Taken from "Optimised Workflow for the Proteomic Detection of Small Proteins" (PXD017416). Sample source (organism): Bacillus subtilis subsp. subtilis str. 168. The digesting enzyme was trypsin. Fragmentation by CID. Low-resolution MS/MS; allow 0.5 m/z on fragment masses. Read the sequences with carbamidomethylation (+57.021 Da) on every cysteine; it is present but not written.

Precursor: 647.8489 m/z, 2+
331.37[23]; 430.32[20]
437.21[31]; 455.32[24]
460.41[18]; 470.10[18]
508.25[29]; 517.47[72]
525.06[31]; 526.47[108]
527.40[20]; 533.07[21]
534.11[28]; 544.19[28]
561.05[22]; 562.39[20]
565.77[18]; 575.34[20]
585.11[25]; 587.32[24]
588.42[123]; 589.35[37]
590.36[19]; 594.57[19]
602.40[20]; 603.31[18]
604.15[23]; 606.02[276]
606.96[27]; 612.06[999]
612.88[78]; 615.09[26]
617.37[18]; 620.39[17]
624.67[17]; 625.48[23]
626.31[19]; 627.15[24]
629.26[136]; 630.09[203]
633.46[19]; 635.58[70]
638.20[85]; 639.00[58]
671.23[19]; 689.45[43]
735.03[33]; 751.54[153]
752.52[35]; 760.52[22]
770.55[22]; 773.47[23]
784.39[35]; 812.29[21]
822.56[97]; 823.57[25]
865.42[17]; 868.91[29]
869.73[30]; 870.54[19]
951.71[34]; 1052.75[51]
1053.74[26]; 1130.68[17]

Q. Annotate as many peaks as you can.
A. y3 +LAK at 331.37, y5 +SV at 517.47, y6 +A at 588.42, y7 +Y at 751.54, y8 +A at 822.56, y9 +E at 951.71, y10 +T at 1052.75, b4-H2O at 455.32, b5-H2O at 526.47, b6-H2O at 689.45, b7-H2O at 760.52, b11-H2O at 1130.68, b5-H2O isotope at 527.40, y6 isotope at 589.35, y7 isotope at 752.52, y8 isotope at 823.57, y10 isotope at 1053.74

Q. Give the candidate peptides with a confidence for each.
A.
1. ELTEAYASVLAK, probability 99%

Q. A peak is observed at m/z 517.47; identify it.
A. m/z 517.47 = y5; the last 5 residues (SVLAK), charge 1+.

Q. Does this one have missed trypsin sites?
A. The peptide contains none.

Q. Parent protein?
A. Protein YxiC (yxiC, P42295), residues 54 to 65.